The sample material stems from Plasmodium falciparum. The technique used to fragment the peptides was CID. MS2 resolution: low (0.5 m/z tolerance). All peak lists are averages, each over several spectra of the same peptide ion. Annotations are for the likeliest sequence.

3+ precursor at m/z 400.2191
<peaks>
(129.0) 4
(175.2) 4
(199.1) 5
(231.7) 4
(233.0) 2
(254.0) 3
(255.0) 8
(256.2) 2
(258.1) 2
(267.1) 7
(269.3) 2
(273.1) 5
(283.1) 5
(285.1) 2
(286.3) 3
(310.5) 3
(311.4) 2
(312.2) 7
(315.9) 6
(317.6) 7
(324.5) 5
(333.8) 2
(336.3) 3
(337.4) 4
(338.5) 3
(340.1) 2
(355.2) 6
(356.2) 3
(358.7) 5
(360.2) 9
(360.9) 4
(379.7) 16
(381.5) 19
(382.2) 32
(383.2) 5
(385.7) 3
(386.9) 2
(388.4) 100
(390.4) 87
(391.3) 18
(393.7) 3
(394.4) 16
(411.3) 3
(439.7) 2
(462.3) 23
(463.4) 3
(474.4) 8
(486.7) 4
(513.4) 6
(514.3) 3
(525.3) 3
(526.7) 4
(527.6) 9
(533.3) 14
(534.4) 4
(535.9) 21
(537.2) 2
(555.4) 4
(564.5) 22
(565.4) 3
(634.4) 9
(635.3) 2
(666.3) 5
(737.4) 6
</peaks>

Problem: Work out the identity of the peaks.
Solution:
mz,ion
462.3,y4
533.3,y5
634.4,y6
535.9,y10++
564.5,y11++
129.0,b2
283.1,b6++
666.3,b7
737.4,b8
360.2,b8-H2O++
394.4,precursor-H2O+++
463.4,y4 isotope
534.4,y5 isotope
635.3,y6 isotope

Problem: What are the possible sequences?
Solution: AGVHVTTASVEK
Confidence: 0.99

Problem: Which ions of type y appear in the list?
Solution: y4, y5, y6, y10 and y11.

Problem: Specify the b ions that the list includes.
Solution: b2, b6, b7 and b8.